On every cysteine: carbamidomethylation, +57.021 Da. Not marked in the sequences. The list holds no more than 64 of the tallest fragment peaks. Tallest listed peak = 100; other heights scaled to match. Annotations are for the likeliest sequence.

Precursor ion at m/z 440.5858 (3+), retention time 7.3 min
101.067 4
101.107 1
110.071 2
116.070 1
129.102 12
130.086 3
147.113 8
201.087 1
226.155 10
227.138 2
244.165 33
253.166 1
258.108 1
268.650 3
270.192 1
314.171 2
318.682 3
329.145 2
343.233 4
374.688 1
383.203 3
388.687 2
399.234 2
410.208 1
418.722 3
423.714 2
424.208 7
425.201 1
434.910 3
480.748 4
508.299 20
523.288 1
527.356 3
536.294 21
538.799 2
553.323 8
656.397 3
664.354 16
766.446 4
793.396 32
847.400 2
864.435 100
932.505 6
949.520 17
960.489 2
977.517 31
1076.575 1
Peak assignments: 147.113 y1; 244.165 y2; 343.233 y3; 527.356 y5; 656.397 y6; 270.192 b2; 399.234 b3; 536.294 b4; 268.650 b4++; 664.354 b5; 793.396 b6; 864.435 b7; 977.517 b8; 1076.575 b9; 538.799 b9++; 129.102 y1-H2O; 130.086 y1-NH3; 226.155 y2-H2O; 227.138 y2-NH3; 766.446 y7-H2O; 253.166 b2-NH3; 388.687 b6-NH3++; 847.400 b7-NH3; 423.714 b7-H2O++; 424.208 b7-NH3++; 960.489 b8-NH3; 480.748 b8-NH3++; 508.299 a4; 949.520 a8; 434.910 p-NH3+++; 201.087 int(EA); 258.108 int(QE); 314.171 int(EAI); 329.145 int(QEA); 101.107 imm. K; 110.071 imm. H
Peptide call: LREHQEAIVPK
Certainty: almost certain, 99%
Modified residues: none; Elemental formula: C58H98N18O17; Backbone bonds with an ion: 9 of 10; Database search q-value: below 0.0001; Organism: Sordaria macrospora; Measured neutral mass: 1318.736 Da

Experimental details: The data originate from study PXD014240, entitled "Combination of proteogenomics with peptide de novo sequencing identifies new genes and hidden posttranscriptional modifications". Sample from Sordaria macrospora. Sample details: strain: R19027 (wild type); genotype: wild type; genome: PRJNA391581; material: mycelium; time: 7 days; medium: BMM liquid medium; method: trypsin digestion, pH 8. Digestion enzyme: trypsin.